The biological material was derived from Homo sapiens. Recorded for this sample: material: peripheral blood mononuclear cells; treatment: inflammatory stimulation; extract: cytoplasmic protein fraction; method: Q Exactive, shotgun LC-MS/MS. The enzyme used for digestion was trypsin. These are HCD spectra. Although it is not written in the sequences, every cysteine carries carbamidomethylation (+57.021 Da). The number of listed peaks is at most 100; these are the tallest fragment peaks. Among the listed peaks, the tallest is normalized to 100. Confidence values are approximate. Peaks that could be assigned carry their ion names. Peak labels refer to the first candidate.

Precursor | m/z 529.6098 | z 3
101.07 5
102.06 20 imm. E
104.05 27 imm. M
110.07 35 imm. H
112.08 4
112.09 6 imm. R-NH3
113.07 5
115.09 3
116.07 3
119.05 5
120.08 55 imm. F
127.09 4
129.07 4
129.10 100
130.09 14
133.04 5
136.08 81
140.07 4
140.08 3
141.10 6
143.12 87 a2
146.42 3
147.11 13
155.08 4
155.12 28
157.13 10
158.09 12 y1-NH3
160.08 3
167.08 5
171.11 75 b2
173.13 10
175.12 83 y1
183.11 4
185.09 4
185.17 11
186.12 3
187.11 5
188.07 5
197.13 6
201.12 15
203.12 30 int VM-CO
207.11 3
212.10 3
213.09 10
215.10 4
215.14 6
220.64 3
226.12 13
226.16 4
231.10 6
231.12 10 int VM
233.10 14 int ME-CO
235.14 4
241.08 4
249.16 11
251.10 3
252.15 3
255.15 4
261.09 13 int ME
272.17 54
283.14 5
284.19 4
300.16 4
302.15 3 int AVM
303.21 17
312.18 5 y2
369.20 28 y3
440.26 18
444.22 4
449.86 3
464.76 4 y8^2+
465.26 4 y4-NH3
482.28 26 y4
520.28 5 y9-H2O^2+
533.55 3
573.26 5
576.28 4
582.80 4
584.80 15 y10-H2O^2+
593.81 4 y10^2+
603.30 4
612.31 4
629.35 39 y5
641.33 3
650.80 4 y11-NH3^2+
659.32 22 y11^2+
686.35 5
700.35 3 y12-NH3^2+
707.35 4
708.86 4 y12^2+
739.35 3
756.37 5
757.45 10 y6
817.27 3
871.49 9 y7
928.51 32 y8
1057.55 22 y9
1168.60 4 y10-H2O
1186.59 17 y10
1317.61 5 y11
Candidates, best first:
1. VAVMEEGNKFLGHR, probability 99%
Intensity explained: 54% | Cleavages seen: 12 of 13 | From protein: 1-phosphatidylinositol 4,5-bisphosphate phosphodiesterase beta-2 (PLCB2, Q00722) | Taxon: Homo sapiens | Neutral mass: 1585.808 Da | Order not fixed by the main ion series: V1-A2